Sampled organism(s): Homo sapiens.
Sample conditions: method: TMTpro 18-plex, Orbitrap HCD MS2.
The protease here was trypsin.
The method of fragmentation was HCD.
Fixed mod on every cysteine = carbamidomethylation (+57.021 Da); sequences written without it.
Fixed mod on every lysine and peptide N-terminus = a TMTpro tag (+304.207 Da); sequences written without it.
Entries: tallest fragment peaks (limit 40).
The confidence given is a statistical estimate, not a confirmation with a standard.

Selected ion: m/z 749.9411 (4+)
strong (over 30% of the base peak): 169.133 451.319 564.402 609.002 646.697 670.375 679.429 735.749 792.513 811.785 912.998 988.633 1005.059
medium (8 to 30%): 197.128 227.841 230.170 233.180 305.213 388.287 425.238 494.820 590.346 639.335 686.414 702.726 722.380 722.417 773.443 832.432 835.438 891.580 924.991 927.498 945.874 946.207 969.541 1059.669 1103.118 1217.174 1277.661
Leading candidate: REQLTETDKDIAPVLDLK
How sure: high
Also possible: none close
Chemical formula: C114[13C]21H229N27[15N]6O41
Error: -0.7 ppm
Explained intensity: 84%
Bond coverage: 9 of 17
Protein match: LINE-1 type transposase domain-containing protein 1 (L1TD1, Q5T7N2)
Residues: 27-44
Protein's organism: Homo sapiens
Precursor neutral mass: 2995.735 Da
Fragment assignments:
m/z 169.133: int(PV-CO)
m/z 197.128: int(PV)
m/z 305.213: whole tag
m/z 425.238: int(PVLD)
m/z 451.319: y1
m/z 494.820: y6^2+
m/z 564.402: y2
m/z 609.002: b10^3+
m/z 639.335: b8^2+
m/z 646.697: b11^3+
m/z 670.375: b12^3+
m/z 679.429: y3
m/z 702.726: b13^3+
m/z 735.749: b14^3+
m/z 773.443: b15^3+
m/z 792.513: y4
m/z 811.785: b16^3+
m/z 891.580: y5
m/z 912.998: b10^2+
m/z 969.541: b11^2+
m/z 988.633: y6
m/z 1005.059: b12^2+
m/z 1059.669: y7
m/z 1103.118: b14^2+
m/z 1217.174: b16^2+
m/z 1277.661: b8